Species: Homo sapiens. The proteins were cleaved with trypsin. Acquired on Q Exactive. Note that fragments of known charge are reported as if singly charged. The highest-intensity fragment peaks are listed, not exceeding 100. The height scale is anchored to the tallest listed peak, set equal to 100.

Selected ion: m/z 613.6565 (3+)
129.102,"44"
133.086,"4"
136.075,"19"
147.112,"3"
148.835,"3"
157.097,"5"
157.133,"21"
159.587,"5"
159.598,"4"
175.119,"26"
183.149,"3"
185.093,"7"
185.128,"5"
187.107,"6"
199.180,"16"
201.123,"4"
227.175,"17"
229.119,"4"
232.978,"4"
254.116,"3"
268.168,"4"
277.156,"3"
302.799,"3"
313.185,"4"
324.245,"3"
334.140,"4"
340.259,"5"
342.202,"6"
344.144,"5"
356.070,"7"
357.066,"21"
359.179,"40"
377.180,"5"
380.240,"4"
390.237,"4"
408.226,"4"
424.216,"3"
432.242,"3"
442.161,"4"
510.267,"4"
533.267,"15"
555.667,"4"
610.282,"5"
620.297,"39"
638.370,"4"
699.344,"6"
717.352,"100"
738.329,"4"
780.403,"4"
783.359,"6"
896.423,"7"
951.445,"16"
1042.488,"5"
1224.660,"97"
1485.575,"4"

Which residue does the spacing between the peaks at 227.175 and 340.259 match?
gap=113.084; residue=leucine or isoleucine (L/I); residue mass=113.084

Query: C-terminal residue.
Arginine (R).

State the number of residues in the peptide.
Number of residues: 16.

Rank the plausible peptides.
LLIYYDDLLPSGVSDR
Certainty: very high, 99%

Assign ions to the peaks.
  717.352 y7
  129.102 internal GV-CO
  359.179 y7 2+
  620.297 y6
  175.119 y1
  136.075 immonium Y
  227.175 b2
  199.180 a2
  533.267 y5
  185.093 internal PS
  699.344 y7-H2O
  342.202 internal DLL
  187.107 internal VS
  157.097 internal GV
  340.259 b3
  377.180 y3
  344.144 internal DDL
  201.123 internal DL-CO
  442.161 internal YYD
  229.119 internal DL
  390.237 internal LIY
  277.156 internal IY

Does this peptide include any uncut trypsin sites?
No, none.

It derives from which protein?
Immunoglobulin lambda variable 1-36 (IGLV1-36, A0A0B4J1U3), residues 66 to 81.

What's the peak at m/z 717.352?
The peak at m/z 717.352 is the ion y7, which here means the last 7 residues (PSGVSDR), charge 1+.

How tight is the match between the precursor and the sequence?
m/z (calc) = 613.6560; error = +0.8 ppm.